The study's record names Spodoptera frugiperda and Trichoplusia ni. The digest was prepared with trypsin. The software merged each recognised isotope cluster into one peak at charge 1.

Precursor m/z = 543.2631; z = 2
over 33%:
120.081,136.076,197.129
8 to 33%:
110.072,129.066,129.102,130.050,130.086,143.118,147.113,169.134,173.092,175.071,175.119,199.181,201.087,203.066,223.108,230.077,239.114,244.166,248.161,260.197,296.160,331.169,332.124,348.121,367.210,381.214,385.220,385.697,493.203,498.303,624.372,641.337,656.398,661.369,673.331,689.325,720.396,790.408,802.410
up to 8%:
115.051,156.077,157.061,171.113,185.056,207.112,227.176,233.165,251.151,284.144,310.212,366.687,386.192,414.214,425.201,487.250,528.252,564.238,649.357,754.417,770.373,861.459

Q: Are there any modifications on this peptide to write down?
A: Yes. Modification(s): oxidation on M5.

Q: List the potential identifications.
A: DSYAM[Oxidation]ELLK
Match confidence: 99%

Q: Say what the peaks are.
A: 147.113 -> y1 +K; 260.197 -> y2 +L; 649.357 -> y5 +M[Oxidation]EL; 720.396 -> y6 +A; 203.066 -> b2 +DS; 129.102 -> y1-H2O; 130.086 -> y1-NH3; 656.398 -> y6-CH4SO; 185.056 -> b2-H2O; 348.121 -> b3-H2O; 175.071 -> a2; 136.076 -> Y immonium

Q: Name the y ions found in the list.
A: y1, y2, y5 and y6.

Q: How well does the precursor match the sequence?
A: The expected m/z is 543.2628, making the error +0.5 ppm.